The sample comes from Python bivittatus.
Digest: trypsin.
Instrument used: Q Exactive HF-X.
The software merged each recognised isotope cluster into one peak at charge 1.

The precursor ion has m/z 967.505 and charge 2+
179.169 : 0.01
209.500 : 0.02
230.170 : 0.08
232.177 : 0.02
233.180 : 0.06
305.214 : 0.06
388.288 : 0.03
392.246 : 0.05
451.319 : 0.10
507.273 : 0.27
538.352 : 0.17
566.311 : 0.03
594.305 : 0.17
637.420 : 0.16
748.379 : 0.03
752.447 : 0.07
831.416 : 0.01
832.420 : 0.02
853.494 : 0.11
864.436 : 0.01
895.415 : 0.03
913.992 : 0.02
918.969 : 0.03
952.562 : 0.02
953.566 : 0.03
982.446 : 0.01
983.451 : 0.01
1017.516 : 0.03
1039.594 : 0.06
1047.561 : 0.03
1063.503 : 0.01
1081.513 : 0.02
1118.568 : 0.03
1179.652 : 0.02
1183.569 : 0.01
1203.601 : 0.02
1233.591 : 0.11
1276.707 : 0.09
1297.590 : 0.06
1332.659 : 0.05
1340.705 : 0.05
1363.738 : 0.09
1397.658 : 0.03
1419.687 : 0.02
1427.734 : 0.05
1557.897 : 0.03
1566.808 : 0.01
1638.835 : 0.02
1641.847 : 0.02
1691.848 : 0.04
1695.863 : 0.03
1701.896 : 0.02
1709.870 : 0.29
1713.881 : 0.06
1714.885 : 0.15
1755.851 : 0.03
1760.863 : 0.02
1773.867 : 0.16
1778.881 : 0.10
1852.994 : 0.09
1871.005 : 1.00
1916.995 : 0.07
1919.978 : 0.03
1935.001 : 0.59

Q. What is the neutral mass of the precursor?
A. The expression (m/z − 1.00728) × 2 evaluates to 1932.995 Da.

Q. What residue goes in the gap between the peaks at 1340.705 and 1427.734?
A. Subtraction gives 87.029, which matches the residue mass of serine (S) (87.032).

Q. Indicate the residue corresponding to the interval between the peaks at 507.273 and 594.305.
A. Observed difference: 87.032. Matching residue: serine (S). Residue mass: 87.032.

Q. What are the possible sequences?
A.
1. [TMTpro]-SDSPGM[Oxidation]SVTDVSK[TMTpro] (prob. 99%)

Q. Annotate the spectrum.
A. 305.214 -> tag ion, 392.246 -> b1, 451.319 -> y1, 507.273 -> b2, 538.352 -> y2, 566.311 -> a3, 594.305 -> b3, 637.420 -> y3, 748.379 -> b5, 752.447 -> y4, 831.416 -> b6-64, 853.494 -> y5, 895.415 -> b6, 952.562 -> y6, 982.446 -> b7, 983.451 -> b7 M+1, 1017.516 -> b8-64, 1039.594 -> y7, 1063.503 -> b8-18, 1081.513 -> b8, 1118.568 -> b9-64, 1179.652 -> y9-64, 1233.591 -> b10-64, 1276.707 -> y10-64, 1297.590 -> b10, 1332.659 -> b11-64, 1340.705 -> y10, 1363.738 -> y11-64, 1419.687 -> b12-64, 1427.734 -> y11